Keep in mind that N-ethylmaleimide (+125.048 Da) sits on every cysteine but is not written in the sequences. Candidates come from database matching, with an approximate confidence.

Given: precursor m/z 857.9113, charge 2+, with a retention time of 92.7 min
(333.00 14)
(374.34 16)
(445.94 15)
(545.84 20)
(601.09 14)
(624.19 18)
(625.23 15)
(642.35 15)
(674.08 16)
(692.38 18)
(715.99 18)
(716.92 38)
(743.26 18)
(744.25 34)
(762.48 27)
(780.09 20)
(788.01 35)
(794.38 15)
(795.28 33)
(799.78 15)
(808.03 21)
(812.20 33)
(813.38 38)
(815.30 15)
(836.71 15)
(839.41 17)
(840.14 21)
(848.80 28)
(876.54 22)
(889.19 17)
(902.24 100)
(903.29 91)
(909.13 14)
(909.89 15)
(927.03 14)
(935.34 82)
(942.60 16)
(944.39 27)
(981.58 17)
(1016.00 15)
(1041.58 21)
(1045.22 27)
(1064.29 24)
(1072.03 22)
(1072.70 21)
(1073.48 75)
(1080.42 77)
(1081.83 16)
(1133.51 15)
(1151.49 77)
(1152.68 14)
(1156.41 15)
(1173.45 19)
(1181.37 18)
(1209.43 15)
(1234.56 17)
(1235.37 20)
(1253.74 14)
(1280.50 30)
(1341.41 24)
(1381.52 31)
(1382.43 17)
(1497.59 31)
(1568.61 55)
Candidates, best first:
1. YGLTESEFNDILDAK, near certain
Chemical formula: C76H115N17O28
Error: -1.0 ppm
Intensity explained: 25%
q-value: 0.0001
Precursor neutral mass: 1713.808 Da
Fragment annotation:
935.34 → y8
1151.49 → y10
1568.61 → b14
1497.59 → b13
1381.52 → y12
1280.50 → y11
848.80 → p-H2O(2+)
1064.29 → y9
1382.43 → y12 M+1
1156.41 → b10
1133.51 → y10-H2O
333.00 → y3
1152.68 → y10 M+1

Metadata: Proteins were digested with trypsin. For these measurements the instrument was Orbitrap Fusion Lumos and fragmentation was done by CID. MS2 resolution: low (0.5 m/z tolerance).